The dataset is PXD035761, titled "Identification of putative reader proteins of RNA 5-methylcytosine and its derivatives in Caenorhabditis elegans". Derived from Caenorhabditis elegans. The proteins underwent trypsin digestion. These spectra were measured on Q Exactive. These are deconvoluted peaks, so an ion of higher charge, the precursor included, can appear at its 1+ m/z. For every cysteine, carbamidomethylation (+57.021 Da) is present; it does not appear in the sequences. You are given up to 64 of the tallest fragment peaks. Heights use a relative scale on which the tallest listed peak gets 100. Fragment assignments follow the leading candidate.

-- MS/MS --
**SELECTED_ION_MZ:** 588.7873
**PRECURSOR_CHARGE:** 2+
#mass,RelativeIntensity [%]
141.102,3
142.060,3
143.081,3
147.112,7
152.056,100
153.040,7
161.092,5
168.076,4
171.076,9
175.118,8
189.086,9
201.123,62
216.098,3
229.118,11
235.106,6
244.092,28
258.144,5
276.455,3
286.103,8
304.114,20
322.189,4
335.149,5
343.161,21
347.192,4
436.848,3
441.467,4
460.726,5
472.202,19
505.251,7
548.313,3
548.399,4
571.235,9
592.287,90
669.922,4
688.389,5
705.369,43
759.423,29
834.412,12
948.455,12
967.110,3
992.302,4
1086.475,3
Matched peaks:
y1 175.118
y2 335.149
y4 505.251
y5 592.287
y6 705.369
y7 834.412
y8 948.455
b2 229.118
b3 343.161
b4 472.202
a2 201.123
internal-NE-28 216.098
internal-NE 244.092
internal-SAV 258.144
Matches:
1. DLNEISAVCR [near certain, 99%]
Mods: only the fixed ones
Theoretical neutral mass: 1175.5605 Da
Mass error: -0.4 ppm
Matched intensity: 55%
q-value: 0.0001
From protein: Dynein heavy chain, cytoplasmic (dhc-1, Q19020)
Position in protein: 4367-4376
Observed mass: 1175.560 Da
Residues whose order the peaks leave open: D1-L2, A7-V8